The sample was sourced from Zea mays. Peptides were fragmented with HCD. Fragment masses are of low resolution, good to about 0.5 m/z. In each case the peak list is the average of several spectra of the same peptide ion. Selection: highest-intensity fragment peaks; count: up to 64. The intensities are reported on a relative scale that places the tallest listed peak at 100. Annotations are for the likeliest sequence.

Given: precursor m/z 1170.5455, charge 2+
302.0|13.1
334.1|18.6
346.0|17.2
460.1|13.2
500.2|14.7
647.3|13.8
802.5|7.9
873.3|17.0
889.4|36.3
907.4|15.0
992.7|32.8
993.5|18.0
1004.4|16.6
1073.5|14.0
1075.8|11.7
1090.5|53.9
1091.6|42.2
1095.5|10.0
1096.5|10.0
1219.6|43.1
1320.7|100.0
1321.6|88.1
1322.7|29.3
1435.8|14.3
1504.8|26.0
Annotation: y9 = 1090.5, y10 +E = 1219.6, y11 +T = 1320.7, y13 +AI = 1504.8, b9 = 907.4, y9-NH3 = 1073.5, y19-H2O^2 = 1075.8, b3-H2O = 302.0, b9-H2O = 889.4, y9+i = 1091.6, y11+i = 1321.6
Putative IDs:
* GDFADENSAITESDIEETLKR 90%
Modifications: none
Elemental formula: C97H154N26O41
Backbone bonds with an ion: 5 of 20
Source protein: Phosphoenolpyruvate carboxylase 2 (PEP4, P51059)
Order taken from the database: G1-S8, S13-R21